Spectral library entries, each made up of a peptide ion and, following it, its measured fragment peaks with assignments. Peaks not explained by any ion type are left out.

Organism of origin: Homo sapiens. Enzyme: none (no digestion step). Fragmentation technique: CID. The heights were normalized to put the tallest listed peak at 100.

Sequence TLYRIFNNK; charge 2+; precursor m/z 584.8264
187.1443 24 a2
215.1396 23 b2
261.1545 27 y2
477.7610 40 y7^2+
505.2403 23 y4-NH3
534.3016 50 b4
647.3868 38 b5
794.4550 100 b6
908.5007 69 b7
937.4896 62 y7-NH3
954.5162 69 y7
1022.5442 48 b8
Probability correct: 99%

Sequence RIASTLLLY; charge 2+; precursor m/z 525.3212
182.0813 11 y1
295.1652 15 y2
341.2296 1 b3
369.2377 1 b7-H2O^2+
378.2424 16 b7^2+
408.2494 3 y3
425.7794 14 b8-H2O^2+
434.7847 100 b8^2+
642.3945 7 b6
755.4781 51 b7
868.5622 49 b8
Probability correct: 99%